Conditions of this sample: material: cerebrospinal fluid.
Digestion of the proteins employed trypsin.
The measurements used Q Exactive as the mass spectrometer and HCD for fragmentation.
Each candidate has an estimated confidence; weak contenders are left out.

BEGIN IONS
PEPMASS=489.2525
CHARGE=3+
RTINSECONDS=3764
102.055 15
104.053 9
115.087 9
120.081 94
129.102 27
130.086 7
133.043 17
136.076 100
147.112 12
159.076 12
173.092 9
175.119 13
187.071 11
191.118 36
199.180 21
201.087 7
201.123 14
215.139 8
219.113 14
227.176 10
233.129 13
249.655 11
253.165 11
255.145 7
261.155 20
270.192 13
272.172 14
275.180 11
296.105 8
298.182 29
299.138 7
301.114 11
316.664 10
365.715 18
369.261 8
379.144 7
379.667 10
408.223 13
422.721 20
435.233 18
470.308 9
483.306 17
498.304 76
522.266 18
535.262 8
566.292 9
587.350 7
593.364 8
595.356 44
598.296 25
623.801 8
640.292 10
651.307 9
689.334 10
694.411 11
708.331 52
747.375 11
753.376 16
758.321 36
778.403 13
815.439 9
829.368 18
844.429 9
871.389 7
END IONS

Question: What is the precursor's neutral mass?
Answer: Multiplying (m/z − 1.00728) by 3 gives a neutral mass of 1464.736 Da.

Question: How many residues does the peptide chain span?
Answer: Residue count: 12.

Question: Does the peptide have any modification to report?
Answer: Negative.

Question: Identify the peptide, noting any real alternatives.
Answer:
#1 LRVEPYGENFNK [confident, 99%]

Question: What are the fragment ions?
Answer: 102.06 = Imm-E, 120.08 = Imm-F, 129.10 = y(1)-18, 130.09 = y(1)-17, 136.08 = Imm-Y, 147.11 = y(1), 159.08 = internal GE-28, 187.07 = internal GE, 249.66 = b(4)^2, 253.17 = b(2)-17, 261.16 = y(2), 270.19 = b(2), 298.18 = b(5)^2, 301.11 = internal GEN, 369.26 = b(3), 408.22 = y(3), 470.31 = a(4), 498.30 = b(4), 522.27 = y(4), 595.36 = b(5), 651.31 = y(5), 708.33 = y(6), 815.44 = b(7), 871.39 = y(7)
Another precursor seems to contribute: FAC(+57.02)YYPR/2 at m/z 488.72, with 175.12 = y(1), 219.11 = b(2), 272.17 = y(2), 379.14 = b(3), 435.23 = y(3), 598.30 = y(4), 829.37 = y(6)